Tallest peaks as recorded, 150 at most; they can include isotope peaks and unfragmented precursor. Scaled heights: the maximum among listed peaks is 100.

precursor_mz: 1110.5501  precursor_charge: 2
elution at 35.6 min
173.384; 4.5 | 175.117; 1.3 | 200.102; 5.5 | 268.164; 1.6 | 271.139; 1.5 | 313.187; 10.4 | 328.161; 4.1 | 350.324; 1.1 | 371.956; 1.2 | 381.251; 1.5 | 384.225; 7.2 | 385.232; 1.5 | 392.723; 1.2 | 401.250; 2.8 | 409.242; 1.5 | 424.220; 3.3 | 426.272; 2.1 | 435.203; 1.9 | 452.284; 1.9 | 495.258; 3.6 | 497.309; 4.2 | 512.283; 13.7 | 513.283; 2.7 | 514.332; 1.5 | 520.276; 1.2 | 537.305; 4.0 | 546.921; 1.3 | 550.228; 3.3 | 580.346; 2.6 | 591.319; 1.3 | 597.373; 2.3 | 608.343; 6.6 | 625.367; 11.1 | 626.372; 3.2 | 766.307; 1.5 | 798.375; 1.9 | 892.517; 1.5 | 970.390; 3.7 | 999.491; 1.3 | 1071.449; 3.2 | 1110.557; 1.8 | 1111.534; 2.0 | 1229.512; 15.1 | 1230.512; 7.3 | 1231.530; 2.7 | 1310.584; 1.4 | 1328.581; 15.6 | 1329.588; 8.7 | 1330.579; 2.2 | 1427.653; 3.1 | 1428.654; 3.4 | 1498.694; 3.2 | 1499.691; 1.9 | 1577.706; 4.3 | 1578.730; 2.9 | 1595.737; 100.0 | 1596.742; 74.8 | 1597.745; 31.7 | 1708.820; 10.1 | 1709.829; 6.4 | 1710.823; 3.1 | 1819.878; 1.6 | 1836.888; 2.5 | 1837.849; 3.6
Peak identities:
- 175.117: y1
- 435.203: y3
- 550.228: y4
- 766.307: y6
- 970.390: y8
- 1071.449: y9
- 1229.512: y11
- 1328.581: y12
- 1427.653: y13
- 1498.694: y14
- 1595.737: y15
- 798.375: y15^2
- 1708.820: y16
- 1836.888: y17
- 313.187: b3
- 384.225: b4
- 512.283: b5
- 625.367: b6
- 892.517: b9
- 1310.584: y12-H2O
- 1578.730: y15-NH3
- 1819.878: y17-NH3
- 495.258: b5-NH3
- 608.343: b6-NH3
- 597.373: a6
- 1110.557: precursor^2
- 200.102: AQ internal
- 268.164: PAV internal
- 271.139: AQA internal
- 328.161: QAQ internal
- 381.251: IPAV internal
- 513.283: b5 13C
- 626.372: b6 13C
- 1230.512: y11 13C
- 1329.588: y12 13C
- 1428.654: y13 13C
- 1499.691: y14 13C
- 1596.742: y15 13C
- 1597.745: y15 13C2
- 1709.829: y16 13C
- 1710.823: y16 13C2
Best candidate: LAQAQIPAVVGTTGFTDDEMR
Confidence: 99%
Modifications: none; Formula: C95H154N26O33S; Calculated monoisotopic mass: 2219.0892 Da; Error: -1.6 ppm; Explained intensity: 88%; Bonds covered: 14 of 20; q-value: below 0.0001; Species: Ferrimicrobium acidiphilum

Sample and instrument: The sample was prepared from Ferrimicrobium acidiphilum DSM 19497. Recorded for this sample: strain: DSM 19497; material: cells. Protein cleavage by trypsin. The instrument was Orbitrap Fusion, and the fragmentation method was HCD.